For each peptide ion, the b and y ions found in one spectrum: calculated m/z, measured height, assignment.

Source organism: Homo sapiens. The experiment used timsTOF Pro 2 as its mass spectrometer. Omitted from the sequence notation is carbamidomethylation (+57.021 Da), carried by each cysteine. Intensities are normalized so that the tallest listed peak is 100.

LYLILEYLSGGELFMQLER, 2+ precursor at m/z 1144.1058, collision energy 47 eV
277.155  56.84 "b2"
390.239  100.00 "b3"
417.246  72.71 "y3"
503.323  50.00 "b4"
545.304  52.29 "y4"
616.407  22.73 "b5"
676.345  95.46 "y5"
745.449  97.71 "b6"
823.413  88.62 "y6"
936.497  25.00 "y7"
1021.597  22.73 "b8"
1108.629  22.73 "b9"
1179.583  81.84 "y10"
1266.615  79.54 "y11"

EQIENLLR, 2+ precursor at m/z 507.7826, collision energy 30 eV
258.108  7.65 "b2"
288.203  13.27 "y2"
401.287  21.18 "y3"
515.330  52.29 "y4"
644.373  100.00 "y5"
757.457  40.82 "y6"
885.515  13.77 "y7"

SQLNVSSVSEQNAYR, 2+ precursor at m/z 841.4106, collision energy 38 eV
216.098  36.23 "b2"
329.182  81.15 "b3"
338.182  36.23 "y2"
443.225  47.83 "b4"
523.262  100.00 "y4"
542.293  37.67 "b5"
867.396  28.98 "y7"
966.464  31.88 "y8"
1053.496  31.88 "y9"
1239.596  30.44 "y11"

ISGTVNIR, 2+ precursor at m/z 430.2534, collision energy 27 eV
258.145  23.27 "b3"
288.203  35.84 "y2"
402.246  24.52 "y3"
501.314  6.29 "y4"
602.362  33.96 "y5"
659.383  100.00 "y6"
746.416  42.77 "y7"

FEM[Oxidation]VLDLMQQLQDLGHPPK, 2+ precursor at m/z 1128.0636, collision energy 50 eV
277.118  70.85 "b2"
341.218  68.75 "y3"
424.154  100.00 "b3"
523.222  60.40 "b4"
535.299  50.00 "y5"
636.306  22.91 "b5"
751.333  45.83 "b6"

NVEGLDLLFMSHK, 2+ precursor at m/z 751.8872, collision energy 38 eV
214.119  37.26 "b2"
343.161  100.00 "b3"
371.204  39.21 "y3"
502.244  73.54 "y4"
628.294  25.49 "b6"
649.313  9.80 "y5"
741.378  51.95 "b7"
762.397  9.80 "y6"
875.481  39.21 "y7"
990.508  46.07 "y8"
1160.613  35.30 "y10"
1289.656  25.49 "y11"

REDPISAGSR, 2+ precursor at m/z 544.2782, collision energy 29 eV
262.151  86.67 "y2"
401.178  77.78 "b3"
590.326  44.43 "y6"
687.378  97.75 "y7"
698.347  44.43 "b6"
931.448  100.00 "y9"

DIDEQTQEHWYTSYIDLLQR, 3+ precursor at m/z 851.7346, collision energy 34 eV
229.118  53.76 "b2"
303.178  77.49 "y2"
344.145  95.02 "b3"
379.232  83.74 "y6(2+)"
416.262  12.50 "y3"
460.764  70.02 "y7(2+)"
473.188  16.25 "b4"
504.280  67.48 "y8(2+)"
529.346  46.24 "y4"
548.731  33.74 "b9(2+)"
554.803  57.52 "y9(2+)"
601.246  12.50 "b5"
636.335  100.00 "y10(2+)"
641.770  57.52 "b10(2+)"
644.373  75.00 "y5"
702.294  48.75 "b6"
723.302  32.50 "b11(2+)"
729.375  12.50 "y11(2+)"
757.457  85.01 "y6"
773.826  37.50 "b12(2+)"
797.904  96.24 "y12(2+)"
817.342  30.00 "b13(2+)"
862.426  46.24 "y13(2+)"
898.874  58.74 "b14(2+)"
920.520  51.27 "y7"
926.455  54.98 "y14(2+)"
976.979  53.76 "y15(2+)"
1007.552  56.25 "y8"
1041.008  47.51 "y16(2+)"
1096.454  27.49 "b9"
1105.529  30.00 "y17(2+)"
1108.600  48.75 "y9"
1126.013  50.00 "b18(2+)"
1163.043  58.74 "y18(2+)"
1271.663  12.50 "y10"

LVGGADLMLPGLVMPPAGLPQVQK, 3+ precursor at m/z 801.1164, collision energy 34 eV
469.277  86.54 "y9(2+)"
513.267  100.00 "b6"
599.351  44.22 "y5"
870.475  92.27 "b9"
937.547  69.24 "y9"
1034.599  19.23 "y10"
1165.640  19.23 "y11"

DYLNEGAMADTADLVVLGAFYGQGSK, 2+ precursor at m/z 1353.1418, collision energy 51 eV
392.182  90.92 "b3"
476.246  68.16 "y5"
506.225  27.27 "b4"
635.267  54.54 "b5"
639.310  59.08 "y6"
763.326  95.46 "b7"
786.378  72.71 "y7"
857.415  47.73 "y8"
914.437  100.00 "y9"
965.403  27.27 "b9"
1027.521  22.73 "y10"
1126.589  95.46 "y11"